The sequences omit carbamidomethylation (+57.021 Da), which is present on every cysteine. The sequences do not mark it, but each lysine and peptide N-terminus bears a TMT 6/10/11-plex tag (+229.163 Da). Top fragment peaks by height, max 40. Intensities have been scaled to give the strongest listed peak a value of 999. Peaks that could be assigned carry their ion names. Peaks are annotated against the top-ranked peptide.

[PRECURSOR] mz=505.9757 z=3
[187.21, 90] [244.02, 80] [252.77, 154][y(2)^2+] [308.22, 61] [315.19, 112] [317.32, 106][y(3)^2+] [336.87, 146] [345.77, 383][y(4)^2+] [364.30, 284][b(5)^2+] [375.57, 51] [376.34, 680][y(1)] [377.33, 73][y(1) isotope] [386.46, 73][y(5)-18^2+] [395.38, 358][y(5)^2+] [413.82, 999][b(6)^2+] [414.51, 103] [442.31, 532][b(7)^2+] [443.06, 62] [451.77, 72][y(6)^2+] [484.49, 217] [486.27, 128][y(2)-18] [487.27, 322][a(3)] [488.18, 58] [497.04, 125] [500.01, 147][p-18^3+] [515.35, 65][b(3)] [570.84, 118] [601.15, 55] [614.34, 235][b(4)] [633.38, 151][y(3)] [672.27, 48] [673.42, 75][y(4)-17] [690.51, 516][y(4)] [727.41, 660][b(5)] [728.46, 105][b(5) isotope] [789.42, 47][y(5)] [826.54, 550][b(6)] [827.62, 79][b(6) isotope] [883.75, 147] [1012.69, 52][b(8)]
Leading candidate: EGVVLVGEQK [0.99]
PTMs: only the fixed ones; Elemental formula: C62[13C]8H120N14[15N]2O20; Monoisotopic mass: 1514.9074 Da; Error: -1.4 ppm; Matched intensity: 82%; Order not fixed by the main ion series: E1-V3

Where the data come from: Taxonomy: Paratrimastix pyriformis. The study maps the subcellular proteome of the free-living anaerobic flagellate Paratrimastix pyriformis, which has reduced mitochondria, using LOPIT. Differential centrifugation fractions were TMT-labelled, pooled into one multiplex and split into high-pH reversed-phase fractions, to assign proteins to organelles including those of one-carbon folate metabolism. Sample details: material: cells; tmt channels: differential centrifugation subcellular fractions (LOPIT). The protease used was trypsin. Acquisition: CID on Orbitrap Fusion. MS2 resolution: low (0.5 m/z tolerance).